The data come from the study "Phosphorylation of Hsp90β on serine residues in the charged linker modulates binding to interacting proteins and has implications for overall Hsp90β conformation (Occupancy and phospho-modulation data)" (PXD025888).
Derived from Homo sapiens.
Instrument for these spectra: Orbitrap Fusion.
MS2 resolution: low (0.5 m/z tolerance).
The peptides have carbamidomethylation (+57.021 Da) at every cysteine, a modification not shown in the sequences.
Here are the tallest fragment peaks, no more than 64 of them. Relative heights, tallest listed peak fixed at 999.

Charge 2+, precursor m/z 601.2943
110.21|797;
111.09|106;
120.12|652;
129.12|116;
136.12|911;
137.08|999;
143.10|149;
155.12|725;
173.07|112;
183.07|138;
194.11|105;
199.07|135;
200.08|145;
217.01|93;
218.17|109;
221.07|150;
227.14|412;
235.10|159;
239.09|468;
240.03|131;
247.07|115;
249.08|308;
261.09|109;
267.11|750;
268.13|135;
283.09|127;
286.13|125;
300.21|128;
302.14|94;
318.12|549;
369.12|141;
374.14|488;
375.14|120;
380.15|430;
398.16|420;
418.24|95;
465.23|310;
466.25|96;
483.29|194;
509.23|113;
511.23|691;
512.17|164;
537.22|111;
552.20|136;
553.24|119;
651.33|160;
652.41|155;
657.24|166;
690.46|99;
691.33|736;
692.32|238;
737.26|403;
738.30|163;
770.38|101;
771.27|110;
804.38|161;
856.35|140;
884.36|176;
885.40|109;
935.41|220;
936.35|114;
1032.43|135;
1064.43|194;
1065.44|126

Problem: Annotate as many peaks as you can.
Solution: 155.12 -> y1 +K(+8); 318.12 -> y2 +Y; 465.23 -> y3 +F; 691.33 -> y5 +PE; 804.38 -> y6 +L; 935.41 -> y7 +M; 1064.43 -> y8 +E; 267.11 -> b2 +HE; 398.16 -> b3 +M; 511.23 -> b4 +L; 737.26 -> b6 +PE; 884.36 -> b7 +F; 137.08 -> y1-H2O; 300.21 -> y2-H2O; 249.08 -> b2-H2O; 380.15 -> b3-H2O; 239.09 -> a2; 856.35 -> a7; 120.12 -> Imm-F; 136.12 -> Imm-Y; 466.25 -> y3 isotope; 512.17 -> b4 isotope; 692.32 -> y5 isotope; 738.30 -> b6 isotope; 885.40 -> b7 isotope; 936.35 -> y7 isotope; 1065.44 -> y8 isotope

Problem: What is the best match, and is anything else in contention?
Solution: HEMLPEFYK(+8)
Probability correct: 0.99
Runners-up: -

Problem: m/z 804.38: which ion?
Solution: Ion y6 is the peak at m/z 804.38: the last 6 residues (LPEFYK), charge 1+.

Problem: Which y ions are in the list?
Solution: y1, y2, y3, y5, y6, y7 and y8.